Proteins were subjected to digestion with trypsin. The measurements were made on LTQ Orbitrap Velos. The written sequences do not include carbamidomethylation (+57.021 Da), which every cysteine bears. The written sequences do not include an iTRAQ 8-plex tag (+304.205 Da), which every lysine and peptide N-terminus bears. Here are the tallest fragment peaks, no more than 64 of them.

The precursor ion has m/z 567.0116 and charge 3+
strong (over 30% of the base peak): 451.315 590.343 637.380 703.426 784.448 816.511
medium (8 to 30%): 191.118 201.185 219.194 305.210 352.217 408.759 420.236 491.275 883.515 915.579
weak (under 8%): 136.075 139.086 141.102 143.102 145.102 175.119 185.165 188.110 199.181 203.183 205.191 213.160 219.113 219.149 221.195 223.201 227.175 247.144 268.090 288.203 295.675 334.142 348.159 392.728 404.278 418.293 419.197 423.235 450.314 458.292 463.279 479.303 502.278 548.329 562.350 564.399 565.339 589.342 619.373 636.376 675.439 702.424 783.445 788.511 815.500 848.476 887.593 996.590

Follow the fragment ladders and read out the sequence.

Neutral mass 1698.013 Da (precursor m/z 567.0116, 3+).

Take water plus a proton (19.018) as the start and read the y series from the C-terminus:
y1 451.315: +432.297 = K(+304.21)
y(n) 637.380: +186.065 = possibly W, or A + D, or E + G
y(n) 784.448: +147.068 = F
y(n) 883.515: +99.067 = V
From the final y ion to the whole peptide (MH+): 815.51 = a gap, not read here

b ions, from the N-terminus, starting at a proton (1.007):
b1 420.236: +419.229 = D with the terminal +304.21
b2 491.275: +71.039 = A
b3 590.343: +99.068 = V
b4 703.426: +113.083 = L/I
b5 816.511: +113.085 = L/I
b6 915.579: +99.068 = V

These singly charged ions give only part of the sequence: DAVLLVF[gap 186.065]K. Any L could be I.

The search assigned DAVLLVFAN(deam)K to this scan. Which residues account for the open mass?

The gap of 186.065 is AN(deam), calculated 186.064.
Whole peptide: calculated 1698.018 Da, measured 1698.013.

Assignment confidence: very strong, 98%
Explained peaks: 185.17 int(VL-CO), 191.12 int(FA-CO), 199.18 int(LL-CO), 213.16 int(VL), 219.11 int(FA), 219.15 int(VF-CO), 227.18 int(LL), 247.14 int(VF), 305.21 tag ion, 392.73 y4^2, 420.24 b1, 451.32 y1, 463.28 a2, 491.28 b2, 548.33 y2-H2O, 562.35 a3, 590.34 b3, 619.37 y3-H2O, 637.38 y3, 703.43 b4, 784.45 y4, 788.51 a5, 816.51 b5, 883.52 y5, 915.58 b6